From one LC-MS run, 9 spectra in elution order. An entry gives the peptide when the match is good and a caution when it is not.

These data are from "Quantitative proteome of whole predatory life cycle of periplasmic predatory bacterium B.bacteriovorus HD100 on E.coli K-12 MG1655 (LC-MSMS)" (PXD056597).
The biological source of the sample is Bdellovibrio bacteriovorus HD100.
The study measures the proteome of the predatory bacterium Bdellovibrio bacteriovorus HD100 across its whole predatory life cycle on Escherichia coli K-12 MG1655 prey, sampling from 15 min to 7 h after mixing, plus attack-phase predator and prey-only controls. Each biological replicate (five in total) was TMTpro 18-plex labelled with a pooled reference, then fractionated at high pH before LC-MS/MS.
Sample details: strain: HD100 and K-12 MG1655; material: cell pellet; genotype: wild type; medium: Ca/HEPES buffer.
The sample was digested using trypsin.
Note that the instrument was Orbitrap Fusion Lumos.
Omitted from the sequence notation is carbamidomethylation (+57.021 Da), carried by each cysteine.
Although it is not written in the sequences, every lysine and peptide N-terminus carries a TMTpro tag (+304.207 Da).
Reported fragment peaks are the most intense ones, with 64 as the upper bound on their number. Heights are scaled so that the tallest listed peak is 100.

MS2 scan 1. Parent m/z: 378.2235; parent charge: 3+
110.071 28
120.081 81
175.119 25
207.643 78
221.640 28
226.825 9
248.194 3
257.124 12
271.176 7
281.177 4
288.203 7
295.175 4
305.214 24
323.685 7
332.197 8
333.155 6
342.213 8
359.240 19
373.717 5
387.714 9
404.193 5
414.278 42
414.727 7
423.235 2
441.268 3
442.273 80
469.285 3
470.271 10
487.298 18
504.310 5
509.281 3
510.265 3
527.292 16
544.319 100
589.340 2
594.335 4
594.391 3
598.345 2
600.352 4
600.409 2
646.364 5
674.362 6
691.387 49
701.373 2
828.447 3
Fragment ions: 175.119 [y1 +R], 288.203 [y2 +I], 359.240 [y3 +A], 487.298 [y4 +Q], 544.319 [y5 +G], 691.387 [y6 +F], 442.273 [b1 +H], 221.640 [b1^2+], 589.340 [b2 +F], 295.175 [b2^2+], 646.364 [b3 +G], 323.685 [b3^2+], 387.714 [b4^2+ +Q], 423.235 [b5^2+ +A], 271.176 [y2-17], 342.213 [y3-17], 469.285 [y4-18], 470.271 [y4-17], 527.292 [y5-17], 674.362 [y6-17], 414.278 [a1], 257.124 [internal GQA], 333.155 [internal FGQ], 404.193 [internal FGQA], 110.071 [immonium H], 120.081 [immonium F], 305.214 [tag ion]
Rank 1: HFGQAIR - almost certain

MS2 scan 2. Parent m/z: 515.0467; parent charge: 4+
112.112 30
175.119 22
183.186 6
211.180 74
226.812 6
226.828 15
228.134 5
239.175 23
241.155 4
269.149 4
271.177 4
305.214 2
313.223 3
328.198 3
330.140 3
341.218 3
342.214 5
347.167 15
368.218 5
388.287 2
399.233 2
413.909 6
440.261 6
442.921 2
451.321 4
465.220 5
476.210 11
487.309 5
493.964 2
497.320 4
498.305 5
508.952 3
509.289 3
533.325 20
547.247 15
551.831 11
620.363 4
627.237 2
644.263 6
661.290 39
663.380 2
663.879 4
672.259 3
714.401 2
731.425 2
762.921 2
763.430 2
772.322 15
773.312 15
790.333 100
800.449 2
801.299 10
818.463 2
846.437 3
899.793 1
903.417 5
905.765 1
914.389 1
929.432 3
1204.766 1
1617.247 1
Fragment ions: 175.119 [y1 +R], 440.261 [y4 +PPA], 487.309 [y6^2+ +TK], 551.831 [y7^2+ +E], 368.218 [y7^3+], 620.363 [y8^2+ +H], 413.909 [y8^3+], 663.879 [y9^2+ +S], 442.921 [y9^3+], 714.401 [y10^2+ +T], 762.921 [y11^2+ +P], 508.952 [y11^3+], 533.325 [b2 +LD], 731.425 [b4 +PT], 818.463 [b5 +S], 800.449 [b5-18], 305.214 [tag ion], 509.289 [y11^3+ M+1], 763.430 [y11^2+ M+1]
Rank 1: LDPTSHETKPPAR - almost certain

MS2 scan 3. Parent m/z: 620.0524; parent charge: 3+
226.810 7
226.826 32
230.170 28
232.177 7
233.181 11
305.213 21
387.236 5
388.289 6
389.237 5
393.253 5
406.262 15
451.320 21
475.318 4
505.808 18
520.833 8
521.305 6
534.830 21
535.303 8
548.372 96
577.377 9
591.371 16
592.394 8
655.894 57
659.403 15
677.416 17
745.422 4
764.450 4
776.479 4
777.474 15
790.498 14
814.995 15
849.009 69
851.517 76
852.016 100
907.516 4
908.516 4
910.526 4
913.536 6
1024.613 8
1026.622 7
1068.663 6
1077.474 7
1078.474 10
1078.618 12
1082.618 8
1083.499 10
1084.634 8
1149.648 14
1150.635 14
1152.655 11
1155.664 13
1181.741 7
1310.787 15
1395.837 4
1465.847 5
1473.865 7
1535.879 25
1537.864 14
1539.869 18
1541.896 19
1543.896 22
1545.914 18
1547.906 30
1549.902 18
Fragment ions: 451.320 [y1 +K], 548.372 [y2 +P], 677.416 [y3 +E], 790.498 [y4 +I], 406.262 [b1 +T], 535.303 [b2 +E], 1068.663 [b4 +TK], 534.830 [b4^2+], 1181.741 [b5 +I], 591.371 [b5^2+], 1310.787 [b6 +E], 655.894 [b6^2+], 659.403 [y3-18], 387.236 [y4-17^2+], 776.479 [internal ETKI], 305.213 [tag ion]
Rank 1: TETKIEPK - almost certain

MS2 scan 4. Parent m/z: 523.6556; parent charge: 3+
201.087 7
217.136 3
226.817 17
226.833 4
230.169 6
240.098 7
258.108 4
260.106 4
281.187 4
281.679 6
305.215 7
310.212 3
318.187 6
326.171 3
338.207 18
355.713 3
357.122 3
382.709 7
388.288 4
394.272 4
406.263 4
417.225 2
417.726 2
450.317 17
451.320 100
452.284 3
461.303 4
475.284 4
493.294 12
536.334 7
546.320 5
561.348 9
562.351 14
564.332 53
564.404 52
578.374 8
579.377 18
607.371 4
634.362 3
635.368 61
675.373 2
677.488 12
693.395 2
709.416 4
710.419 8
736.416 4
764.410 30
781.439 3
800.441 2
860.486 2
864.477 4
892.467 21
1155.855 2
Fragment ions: 451.320 [y1 +K], 564.404 [y2 +L], 677.488 [y3 +L], 406.263 [b1 +T], 493.294 [b2 +S], 564.332 [b3 +A], 635.368 [b4 +A], 764.410 [b5 +E], 892.467 [b6 +Q], 475.284 [b2-18], 546.320 [b3-18], 536.334 [a3], 607.371 [a4], 736.416 [a5], 864.477 [a6], 201.087 [internal AE], 240.098 [internal EQ-18], 258.108 [internal EQ], 305.215 [tag ion]
Rank 1: TSAAEQLLK - almost certain

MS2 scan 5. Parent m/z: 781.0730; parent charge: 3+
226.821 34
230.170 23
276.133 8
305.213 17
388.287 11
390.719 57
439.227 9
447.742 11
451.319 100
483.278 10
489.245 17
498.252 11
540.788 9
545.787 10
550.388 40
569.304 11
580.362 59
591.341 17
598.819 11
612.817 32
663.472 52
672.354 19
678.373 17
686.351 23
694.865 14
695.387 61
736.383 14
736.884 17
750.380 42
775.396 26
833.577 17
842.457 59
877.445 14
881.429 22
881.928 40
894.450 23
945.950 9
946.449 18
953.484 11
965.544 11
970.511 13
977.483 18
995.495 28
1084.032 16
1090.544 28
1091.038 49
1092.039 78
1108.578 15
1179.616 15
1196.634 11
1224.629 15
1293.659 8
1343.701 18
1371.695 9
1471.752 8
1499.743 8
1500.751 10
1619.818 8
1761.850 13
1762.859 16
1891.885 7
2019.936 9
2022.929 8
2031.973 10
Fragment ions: 451.319 [y1 +K], 580.362 [y2 +E], 695.387 [y3 +D], 842.457 [y4 +F], 970.511 [y5 +Q], 390.719 [b4^2+], 447.742 [b5^2+ +N], 540.788 [b7^2+ +VS], 569.304 [b8^2+ +G], 1224.629 [b9 +S], 612.817 [b9^2+], 1371.695 [b10 +F], 686.351 [b10^2+], 1499.743 [b11 +Q], 750.380 [b11^2+], 1761.850 [b13 +FD], 881.429 [b13^2+], 945.950 [b14^2+ +E], 953.484 [y5-17], 877.445 [b5-17], 439.227 [b5-17^2+], 1196.634 [a9], 1343.701 [a10], 1471.752 [a11], 775.396 [p-17^3+], 276.133 [internal FQ], 305.213 [tag ion], 881.928 [b13^2+ M+1], 946.449 [b14^2+ M+1], 1500.751 [b11 M+1], 1762.859 [b13 M+1]
Rank 1: GRFDNVSGSFQFDEK - almost certain
Looks chimeric with: SAQSSETIANNTGILVK/3 at m/z 781.11, with 550.388 [y2], 591.341 [b3], 663.472 [y3], 678.373 [b4], 833.577 [y5], 894.450 [b6], 995.495 [b7], 1108.578 [b8], 1179.616 [b9], 1293.659 [b10]

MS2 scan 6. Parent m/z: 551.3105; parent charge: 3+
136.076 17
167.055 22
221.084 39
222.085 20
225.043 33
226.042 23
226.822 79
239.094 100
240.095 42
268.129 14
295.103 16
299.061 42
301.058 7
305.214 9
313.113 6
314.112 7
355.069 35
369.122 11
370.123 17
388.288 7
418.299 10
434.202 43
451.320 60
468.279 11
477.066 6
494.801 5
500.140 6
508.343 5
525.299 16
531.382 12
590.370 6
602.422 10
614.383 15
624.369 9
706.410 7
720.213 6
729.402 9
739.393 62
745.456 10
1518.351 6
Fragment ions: 451.320 [y1 +K], 614.383 [y2 +Y], 468.279 [b1 +Y], 525.299 [b2 +G], 624.369 [b3 +V], 739.393 [b4 +D], 136.076 [immonium Y], 305.214 [tag ion]
Rank 1: YGVDLADYK - almost certain

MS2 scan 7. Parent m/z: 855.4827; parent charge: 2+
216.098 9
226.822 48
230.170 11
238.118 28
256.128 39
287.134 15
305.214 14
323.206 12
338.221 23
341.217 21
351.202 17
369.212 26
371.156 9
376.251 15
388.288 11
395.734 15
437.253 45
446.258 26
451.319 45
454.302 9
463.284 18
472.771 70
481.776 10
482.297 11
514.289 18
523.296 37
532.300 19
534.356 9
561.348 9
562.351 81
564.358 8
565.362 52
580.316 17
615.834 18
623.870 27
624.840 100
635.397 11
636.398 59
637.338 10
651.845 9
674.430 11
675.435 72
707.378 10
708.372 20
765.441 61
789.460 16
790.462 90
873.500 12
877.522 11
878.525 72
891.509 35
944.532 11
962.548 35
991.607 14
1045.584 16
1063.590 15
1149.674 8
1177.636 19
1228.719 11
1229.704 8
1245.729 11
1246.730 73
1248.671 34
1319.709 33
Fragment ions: 451.319 [y1 +K], 707.378 [b4], 305.214 [tag ion]
Rank 1: DTVSYLEFK - about even
Looks chimeric with: ASVIDTATNAAPGTILEANK/3 at m/z 855.82, with 463.284 [b2], 562.351 [b3], 565.362 [y2], 636.398 [y3], 675.435 [b4], 765.441 [y4], 790.462 [b5], 878.525 [y5], 891.509 [b6], 962.548 [b7], 991.607 [y6], 1063.590 [b8], 1149.674 [y8], 1177.636 [b9], 1246.730 [y9], 1248.671 [b10], 1319.709 [b11]

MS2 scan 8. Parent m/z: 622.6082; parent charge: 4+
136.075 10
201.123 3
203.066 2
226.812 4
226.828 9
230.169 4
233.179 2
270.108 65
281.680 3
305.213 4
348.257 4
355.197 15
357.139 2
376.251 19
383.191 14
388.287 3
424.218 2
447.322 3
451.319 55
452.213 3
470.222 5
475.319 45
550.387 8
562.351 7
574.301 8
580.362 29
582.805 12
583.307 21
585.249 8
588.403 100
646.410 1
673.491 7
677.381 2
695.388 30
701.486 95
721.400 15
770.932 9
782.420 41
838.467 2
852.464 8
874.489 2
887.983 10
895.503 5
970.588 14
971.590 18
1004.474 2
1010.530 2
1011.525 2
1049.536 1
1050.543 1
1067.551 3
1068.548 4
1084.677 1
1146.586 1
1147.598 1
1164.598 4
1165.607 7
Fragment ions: 451.319 [y1 +K], 550.387 [y2 +V], 646.410 [b3 +DII], 721.400 [b10^2+], 770.932 [b11^2+ +V], 852.464 [b12^2+ +Y], 887.983 [b13^2+ +A], 1010.530 [b15-17^2+], 136.075 [immonium Y], 305.213 [tag ion]
Rank 1: DIIIDRPQADVYAYVK - highly likely
Looks chimeric with: AVLLPGDLSDEK/3 at m/z 622.37, with 475.319 [b2], 580.362 [y2], 588.403 [b3], 695.388 [y3], 701.486 [b4], 782.420 [y4], 895.503 [y5], 970.588 [b7], 1067.551 [y7], 1164.598 [y8]

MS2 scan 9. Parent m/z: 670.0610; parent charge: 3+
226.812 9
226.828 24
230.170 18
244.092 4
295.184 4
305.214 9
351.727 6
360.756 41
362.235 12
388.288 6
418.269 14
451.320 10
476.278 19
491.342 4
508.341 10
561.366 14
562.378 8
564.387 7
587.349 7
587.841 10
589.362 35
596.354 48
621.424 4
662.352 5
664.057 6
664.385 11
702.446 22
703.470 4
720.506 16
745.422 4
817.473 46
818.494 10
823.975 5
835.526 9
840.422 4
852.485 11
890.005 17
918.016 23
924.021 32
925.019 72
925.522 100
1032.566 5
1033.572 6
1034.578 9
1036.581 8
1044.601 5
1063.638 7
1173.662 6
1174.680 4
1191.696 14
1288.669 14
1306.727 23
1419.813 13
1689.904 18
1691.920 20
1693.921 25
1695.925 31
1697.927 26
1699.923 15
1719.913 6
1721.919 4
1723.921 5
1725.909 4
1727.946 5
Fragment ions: 720.506 [y3 +LKR], 360.756 [y3^2+], 835.526 [y4 +D], 418.269 [y4^2+], 1063.638 [y6 +VE], 1191.696 [y7 +Q], 596.354 [y7^2+], 1306.727 [y8 +D], 1419.813 [y9 +I], 823.975 [y11^2+ +NL], 362.235 [b1 +G], 476.278 [b2 +N], 589.362 [b3 +L], 702.446 [b4 +I], 817.473 [b5 +D], 1044.601 [b7 +QV], 1288.669 [b9 +ED], 1174.680 [y7-17], 587.349 [y7-18^2+], 587.841 [y7-17^2+], 561.366 [a3], 664.057 [p-18^3+], 664.385 [p-17^3+], 244.092 [internal DQ], 305.214 [tag ion]
Rank 1: GNLIDQVEDLKR - almost certain